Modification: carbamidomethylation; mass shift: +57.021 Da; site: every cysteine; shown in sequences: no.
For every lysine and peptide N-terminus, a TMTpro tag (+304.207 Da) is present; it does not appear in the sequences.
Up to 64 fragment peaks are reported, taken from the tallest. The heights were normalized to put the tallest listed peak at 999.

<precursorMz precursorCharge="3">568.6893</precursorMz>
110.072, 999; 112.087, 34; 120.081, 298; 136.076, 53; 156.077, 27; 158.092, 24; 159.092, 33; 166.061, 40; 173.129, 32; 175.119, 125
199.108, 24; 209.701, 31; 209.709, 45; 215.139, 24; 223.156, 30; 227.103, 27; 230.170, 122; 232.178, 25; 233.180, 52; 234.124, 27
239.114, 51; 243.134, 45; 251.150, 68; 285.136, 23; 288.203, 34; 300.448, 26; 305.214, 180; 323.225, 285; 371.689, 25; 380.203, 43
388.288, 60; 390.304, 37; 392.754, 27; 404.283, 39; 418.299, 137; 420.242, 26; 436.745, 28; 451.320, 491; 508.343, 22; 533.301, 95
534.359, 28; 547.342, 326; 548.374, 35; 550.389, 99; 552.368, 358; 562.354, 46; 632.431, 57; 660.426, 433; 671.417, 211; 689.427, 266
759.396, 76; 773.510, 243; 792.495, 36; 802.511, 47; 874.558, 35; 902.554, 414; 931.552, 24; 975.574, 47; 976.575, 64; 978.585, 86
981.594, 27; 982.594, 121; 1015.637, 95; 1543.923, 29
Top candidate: LEILQ[Deamidated]IHTK
Est. probability: 99%
Competing matches: nothing close
PTMs: deamidation on Q5 | Theoretical neutral mass: 1703.0479 Da | Explained intensity: 66% | From protein: Transitional endoplasmic reticulum ATPase (VCP, P55072) | Protein positions: 378-386 | Species: Homo sapiens | Precursor neutral mass: 1703.046 Da
Assigned peaks: 451.320 y1; 552.368 y2; 689.427 y3; 802.511 y4; 931.552 y5; 418.299 b1; 547.342 b2; 660.426 b3; 773.510 b4; 902.554 b5; 1015.637 b6; 534.359 y2-H2O; 671.417 y3-H2O; 392.754 y4-H2O++; 390.304 a1; 632.431 a3; 874.558 a5; 215.139 internal-EI-CO; 223.156 internal-IH-CO; 239.114 internal-HT; 243.134 internal-EI; 251.150 internal-IH; 110.072 immonium H; 305.214 intact tag

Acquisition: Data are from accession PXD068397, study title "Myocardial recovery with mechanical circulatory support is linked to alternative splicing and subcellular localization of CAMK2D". The sample was taken from Homo sapiens. The digesting enzyme was trypsin. The instrument used was Q Exactive HF-X. The software merged each recognised isotope cluster into one peak at charge 1.